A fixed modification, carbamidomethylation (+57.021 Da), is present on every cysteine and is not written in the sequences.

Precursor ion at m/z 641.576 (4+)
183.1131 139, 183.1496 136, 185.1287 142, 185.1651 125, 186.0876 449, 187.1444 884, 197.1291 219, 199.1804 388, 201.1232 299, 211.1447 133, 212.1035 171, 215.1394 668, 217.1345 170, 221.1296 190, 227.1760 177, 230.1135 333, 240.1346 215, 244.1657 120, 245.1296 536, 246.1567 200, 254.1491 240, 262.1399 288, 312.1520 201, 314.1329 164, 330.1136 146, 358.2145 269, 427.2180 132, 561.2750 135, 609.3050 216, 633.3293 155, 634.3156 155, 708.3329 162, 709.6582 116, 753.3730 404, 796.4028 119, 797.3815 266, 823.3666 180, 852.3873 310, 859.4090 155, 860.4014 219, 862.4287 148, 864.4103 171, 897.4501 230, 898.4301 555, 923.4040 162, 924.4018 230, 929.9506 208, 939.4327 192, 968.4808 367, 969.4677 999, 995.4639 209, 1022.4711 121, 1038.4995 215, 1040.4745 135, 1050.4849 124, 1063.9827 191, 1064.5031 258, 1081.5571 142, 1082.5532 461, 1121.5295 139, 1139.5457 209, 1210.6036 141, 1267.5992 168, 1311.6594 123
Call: LTGTLEGHTGWVTQIATYTRN[+0.9840]DK
Assignment confidence: 0.70
Other candidates: LTGTLEGHTGWVTQIATYTR[+0.9840]NDK - 0.20
Same sequence; the site is what is uncertain.
Protein's organism: Caenorhabditis elegans
Precursor neutral mass: 2562.275 Da
Fragment ions (first sequence): {"187.1444": "a2", "197.1291": "b2-H2O", "215.1394": "b2", "244.1657": "a3", "254.1491": "b3-H2O", "262.1399": "y2", "634.3156": "y5", "797.3815": "y6", "898.4301": "y7", "969.4677": "y8", "1082.5532": "y9", "1210.6036": "y10", "1311.6594": "y11"}

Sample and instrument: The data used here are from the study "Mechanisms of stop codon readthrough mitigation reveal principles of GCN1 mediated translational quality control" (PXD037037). Species in the dataset: Caenorhabditis elegans and Homo sapiens. The digestion used trypsin. Acquisition: HCD on Q Exactive HF.